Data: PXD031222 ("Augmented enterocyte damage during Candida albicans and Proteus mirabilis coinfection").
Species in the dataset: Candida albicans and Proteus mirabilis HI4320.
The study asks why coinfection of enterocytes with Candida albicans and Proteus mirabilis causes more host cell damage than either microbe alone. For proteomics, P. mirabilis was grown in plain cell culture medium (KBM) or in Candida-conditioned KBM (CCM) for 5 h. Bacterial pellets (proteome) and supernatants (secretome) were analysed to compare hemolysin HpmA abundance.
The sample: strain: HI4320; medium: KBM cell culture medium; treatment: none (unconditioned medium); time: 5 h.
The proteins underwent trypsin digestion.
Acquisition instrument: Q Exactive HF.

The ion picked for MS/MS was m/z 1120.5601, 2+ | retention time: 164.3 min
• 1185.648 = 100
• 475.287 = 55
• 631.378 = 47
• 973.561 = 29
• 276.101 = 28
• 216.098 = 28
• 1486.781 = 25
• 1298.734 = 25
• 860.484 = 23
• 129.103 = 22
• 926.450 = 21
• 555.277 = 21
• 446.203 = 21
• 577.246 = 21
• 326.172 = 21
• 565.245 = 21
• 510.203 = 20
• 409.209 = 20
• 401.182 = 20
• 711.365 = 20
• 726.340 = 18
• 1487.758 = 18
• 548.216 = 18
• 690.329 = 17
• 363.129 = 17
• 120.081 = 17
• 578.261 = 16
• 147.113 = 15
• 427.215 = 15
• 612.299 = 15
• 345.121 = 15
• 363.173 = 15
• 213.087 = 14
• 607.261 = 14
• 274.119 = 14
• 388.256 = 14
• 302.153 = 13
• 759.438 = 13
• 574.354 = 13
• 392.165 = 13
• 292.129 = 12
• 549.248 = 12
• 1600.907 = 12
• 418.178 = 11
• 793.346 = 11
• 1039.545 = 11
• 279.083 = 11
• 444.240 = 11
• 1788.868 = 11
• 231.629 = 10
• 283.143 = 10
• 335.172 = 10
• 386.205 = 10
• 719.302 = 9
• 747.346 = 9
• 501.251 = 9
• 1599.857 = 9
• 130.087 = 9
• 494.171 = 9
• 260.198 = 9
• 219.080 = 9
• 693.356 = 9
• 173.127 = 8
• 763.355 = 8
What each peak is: 120.081 immonium F | 129.103 y1-H2O | 130.087 y1-NH3 | 147.113 y1 | 213.087 int(PD) | 216.098 int(SGA) | 219.080 int(AM[Oxidation]) | 260.198 y2 | 274.119 b3-H2O | 276.101 int(GAM[Oxidation]) | 279.083 int(M[Oxidation]M) | 292.129 b3 | 302.153 int(MLG) | 326.172 int(IPD) | 386.205 int(TQGV) | 388.256 y4 | 392.165 int(M[Oxidation]ML) | 446.203 b5-CH4SO | 475.287 y5 | 510.203 b5 | 555.277 int(PDLTQ) | 574.354 y6 | 577.246 b6-CH4SO | 612.299 int(PDLTQG) | 631.378 y7 | 690.329 b7-CH4SO | 747.346 b8-CH4SO | 759.438 y8 | 793.346 b8-H2O | 860.484 y9 | 973.561 y10 | 1185.648 y12 | 1298.734 y13 | 1486.781 y15 | 1788.868 b18-CH4SO
Putative peptide: FSGAM[Oxidation]MLGMIPDLTQGVSGAIK
Match confidence: more likely than not
Runners-up: FSGAMM[Oxidation]LGMIPDLTQGVSGAIK (less likely)
Source protein: Conjugal transfer protein (pilX10, B1VJ55)
Protein positions: 314-335
Species: Proteus mirabilis
Neutral mass: 2239.106 Da